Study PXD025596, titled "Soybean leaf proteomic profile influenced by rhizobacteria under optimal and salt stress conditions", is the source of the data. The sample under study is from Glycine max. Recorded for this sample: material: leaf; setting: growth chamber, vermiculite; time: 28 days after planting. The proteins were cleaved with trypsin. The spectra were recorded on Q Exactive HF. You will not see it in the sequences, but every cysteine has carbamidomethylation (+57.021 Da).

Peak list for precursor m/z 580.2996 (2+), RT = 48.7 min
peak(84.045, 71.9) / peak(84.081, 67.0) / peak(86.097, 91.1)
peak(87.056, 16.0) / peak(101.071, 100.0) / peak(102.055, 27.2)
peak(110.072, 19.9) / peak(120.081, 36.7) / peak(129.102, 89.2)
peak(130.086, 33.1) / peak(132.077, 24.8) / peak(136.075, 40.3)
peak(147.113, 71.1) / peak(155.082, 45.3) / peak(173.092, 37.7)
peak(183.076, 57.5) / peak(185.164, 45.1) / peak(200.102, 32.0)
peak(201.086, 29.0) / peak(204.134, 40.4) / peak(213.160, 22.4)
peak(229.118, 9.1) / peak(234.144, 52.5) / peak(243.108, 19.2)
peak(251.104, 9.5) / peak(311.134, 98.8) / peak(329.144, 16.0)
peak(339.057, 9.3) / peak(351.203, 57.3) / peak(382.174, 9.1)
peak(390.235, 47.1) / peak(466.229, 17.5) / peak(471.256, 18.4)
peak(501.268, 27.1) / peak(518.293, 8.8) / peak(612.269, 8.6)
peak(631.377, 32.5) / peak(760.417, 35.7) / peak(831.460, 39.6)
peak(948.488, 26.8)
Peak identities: 147.113 is y1 +K; 234.144 is y2 +S; 390.235 is y4 +GV; 518.293 is y5 +Q; 631.377 is y6 +L; 760.417 is y7 +E; 831.460 is y8 +A; 201.086 is b2 +EA; 329.144 is b3 +Q; 129.102 is y1-H2O; 130.086 is y1-NH3; 501.268 is y5-NH3; 471.256 is y9-H2O^2+; 183.076 is b2-H2O; 311.134 is b3-H2O; 382.174 is b4-H2O; 102.055 is a1; 173.092 is a2; 200.102 is AQ internal; 84.045 is imm E-H2O; 84.081 is imm K-NH3; 86.097 is imm L/I; 101.071 is imm Q
Possible identities:
* EAQAELQGVSK - 99%
Mods: none
Chemical formula: C48H82N14O19
Precursor error: -2.9 ppm
Bonds covered: 8 of 10
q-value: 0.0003
Order not shown by the fragments: E1-A2, G8-V9